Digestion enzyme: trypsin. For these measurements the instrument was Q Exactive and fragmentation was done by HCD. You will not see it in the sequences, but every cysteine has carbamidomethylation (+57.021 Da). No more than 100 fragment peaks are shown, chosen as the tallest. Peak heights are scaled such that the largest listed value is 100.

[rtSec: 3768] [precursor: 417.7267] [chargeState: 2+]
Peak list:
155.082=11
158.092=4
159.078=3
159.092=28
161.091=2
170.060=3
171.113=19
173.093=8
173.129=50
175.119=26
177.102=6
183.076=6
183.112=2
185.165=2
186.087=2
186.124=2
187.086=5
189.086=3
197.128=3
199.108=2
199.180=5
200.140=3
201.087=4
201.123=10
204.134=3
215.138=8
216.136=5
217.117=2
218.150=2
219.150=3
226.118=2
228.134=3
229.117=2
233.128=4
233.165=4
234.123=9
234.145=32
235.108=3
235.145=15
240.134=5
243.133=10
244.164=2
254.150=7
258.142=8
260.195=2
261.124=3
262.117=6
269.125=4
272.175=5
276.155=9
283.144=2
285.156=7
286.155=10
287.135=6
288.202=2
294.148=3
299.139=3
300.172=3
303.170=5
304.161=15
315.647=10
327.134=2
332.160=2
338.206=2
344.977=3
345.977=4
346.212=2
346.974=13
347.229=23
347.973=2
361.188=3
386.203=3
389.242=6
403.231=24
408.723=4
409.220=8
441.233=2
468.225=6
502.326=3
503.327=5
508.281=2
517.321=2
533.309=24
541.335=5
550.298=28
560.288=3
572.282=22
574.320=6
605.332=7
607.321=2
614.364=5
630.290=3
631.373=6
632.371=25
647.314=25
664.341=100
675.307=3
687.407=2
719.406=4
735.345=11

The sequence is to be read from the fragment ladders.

Converting the precursor at m/z 417.7267 (2+) to neutral mass gives 833.439 Da.

y series, C-terminal residue first, counted from water plus a proton (19.018):
y1 175.119: +156.101 = R
y2 304.161: +129.042 = E
y3 403.231: +99.070 = V
y4 550.298: +147.067 = F
y5 664.341: +114.043 = N
Delta mass, final y ion to intact peptide (MH+): 170.11 = a gap consistent with A + V, or G + L/I

Stepping through the b ions from the N-terminus, beginning from a proton (1.007):
b2 171.113: +170.106 = a gap consistent with A + V, or G + L/I
b3 285.156: +114.043 = N

Partial sequence: <gap 170.106>NFVER.

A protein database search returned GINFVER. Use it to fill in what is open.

GI weighs 170.106, for the gap of 170.106.
Total: 833.440 Da calculated, 833.439 Da from the precursor.

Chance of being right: 0.98
Assigned peaks:
m/z 158.092: y1-NH3
m/z 171.113: b2
m/z 175.119: y1
m/z 285.156: b3
m/z 287.135: y2-NH3
m/z 304.161: y2
m/z 361.188: int NFV
m/z 386.203: y3-NH3
m/z 403.231: y3
m/z 408.723: prec-H2O++
m/z 550.298: y4
m/z 647.314: y5-NH3
m/z 664.341: y5